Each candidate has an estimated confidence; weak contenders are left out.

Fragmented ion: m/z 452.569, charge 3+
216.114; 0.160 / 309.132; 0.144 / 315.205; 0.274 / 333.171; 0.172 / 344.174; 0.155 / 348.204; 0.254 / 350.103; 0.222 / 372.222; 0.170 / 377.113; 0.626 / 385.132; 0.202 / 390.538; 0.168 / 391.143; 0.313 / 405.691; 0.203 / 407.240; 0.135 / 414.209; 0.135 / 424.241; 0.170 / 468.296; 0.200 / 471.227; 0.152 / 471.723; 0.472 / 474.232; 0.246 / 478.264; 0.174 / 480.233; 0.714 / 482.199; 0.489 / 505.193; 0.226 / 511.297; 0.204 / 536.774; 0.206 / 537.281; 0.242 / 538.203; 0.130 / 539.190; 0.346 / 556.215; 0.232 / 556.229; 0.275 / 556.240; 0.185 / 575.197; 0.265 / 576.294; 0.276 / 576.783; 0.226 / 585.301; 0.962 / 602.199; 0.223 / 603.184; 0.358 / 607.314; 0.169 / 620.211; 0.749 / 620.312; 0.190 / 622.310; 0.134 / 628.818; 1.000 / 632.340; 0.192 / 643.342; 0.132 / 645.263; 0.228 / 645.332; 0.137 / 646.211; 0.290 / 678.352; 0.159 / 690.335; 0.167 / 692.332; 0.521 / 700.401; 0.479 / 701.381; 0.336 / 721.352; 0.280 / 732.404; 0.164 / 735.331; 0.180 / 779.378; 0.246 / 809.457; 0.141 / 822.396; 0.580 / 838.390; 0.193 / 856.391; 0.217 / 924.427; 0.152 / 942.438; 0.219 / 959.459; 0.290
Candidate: VSPLHTNEYPAK
Confidence in the match: 99%
Other contenders: -
Modified residues: none
Cleavages seen: 9 of 11
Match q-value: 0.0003
Protein: dTDP-4-dehydrorhamnose reductase (rfbD, A0A5C6LEB1)
Measured neutral mass: 1354.685 Da
Residues whose order the peaks leave open: P10-K12
Marked peaks: 315.205 (y3), 348.204 (int. PLH), 390.538 (y10 3+), 471.227 (y8-H2O 2+), 471.723 (y8-NH3 2+), 478.264 (y4), 480.233 (y8 2+), 482.199 (int. HTNE), 536.774 (y9 2+), 576.294 (y10-H2O 2+), 576.783 (y10-NH3 2+), 585.301 (y10 2+), 607.314 (y5), 620.312 (y11-NH3 2+), 628.818 (y11 2+), 678.352 (p 2+), 692.332 (int. PLHTNE), 721.352 (y6), 822.396 (y7), 942.438 (y8-NH3), 959.459 (y8)

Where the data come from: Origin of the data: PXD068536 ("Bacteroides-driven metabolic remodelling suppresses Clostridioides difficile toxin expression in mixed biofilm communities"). Taxonomy: Phocaeicola dorei CL02T00C15. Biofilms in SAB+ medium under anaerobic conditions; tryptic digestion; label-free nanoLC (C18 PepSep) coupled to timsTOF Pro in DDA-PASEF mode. Conditions of this sample: strain: CL02T00C15; medium: SAB+ broth. Digestion was done with trypsin. The instrument used was timsTOF Pro.